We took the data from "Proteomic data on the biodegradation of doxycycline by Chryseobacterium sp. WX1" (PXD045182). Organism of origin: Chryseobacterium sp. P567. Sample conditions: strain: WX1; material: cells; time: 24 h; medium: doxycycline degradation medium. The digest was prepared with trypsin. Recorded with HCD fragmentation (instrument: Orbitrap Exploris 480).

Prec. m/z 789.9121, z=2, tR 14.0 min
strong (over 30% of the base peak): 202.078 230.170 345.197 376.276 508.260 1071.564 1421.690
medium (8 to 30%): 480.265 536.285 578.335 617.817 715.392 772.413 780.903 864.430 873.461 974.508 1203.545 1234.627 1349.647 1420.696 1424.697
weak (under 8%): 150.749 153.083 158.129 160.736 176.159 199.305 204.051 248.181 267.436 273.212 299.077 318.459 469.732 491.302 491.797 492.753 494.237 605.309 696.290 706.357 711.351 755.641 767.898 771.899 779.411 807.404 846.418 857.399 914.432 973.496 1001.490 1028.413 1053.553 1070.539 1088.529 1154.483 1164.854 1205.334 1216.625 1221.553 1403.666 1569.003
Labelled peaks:
m/z 345.197: b1
m/z 376.276: y1
m/z 230.170: cleaved tag
m/z 508.260: b2
m/z 1071.564: y8
m/z 480.265: a2
m/z 578.335: y3
m/z 1203.545: b9
m/z 780.903: precursor-H2O 2+
m/z 1234.627: y9
m/z 772.413: y5
m/z 974.508: y7
m/z 715.392: y4
m/z 617.817: y9 2+
m/z 873.461: y6
m/z 864.430: b6
m/z 536.285: y8 2+
m/z 1001.490: b7
m/z 491.302: y2
m/z 706.357: b4
m/z 1053.553: y8-H2O
m/z 973.496: a7
m/z 807.404: b5
m/z 779.411: a5
m/z 605.309: b3
m/z 846.418: b6-H2O
m/z 1088.529: b8
m/z 1216.625: y9-H2O
m/z 494.237: int. PTTGH
Peptide: (+229.16)-DYPTTGHSDK(+229.16)
Estimated confidence: confident
Lower-ranked matches: none in contention
PTMs: a TMT 6/10/11-plex tag on the N-terminus and a TMT 6/10/11-plex tag on K10 | Chemical formula: C63[13C]8H109N15[15N]2O23 | Monoisotopic mass: 1577.8091 Da | Intensity explained: 63% | Bonds covered: 9 of 9 | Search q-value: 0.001 | Neutral mass: 1577.810 Da | Order taken from the database: none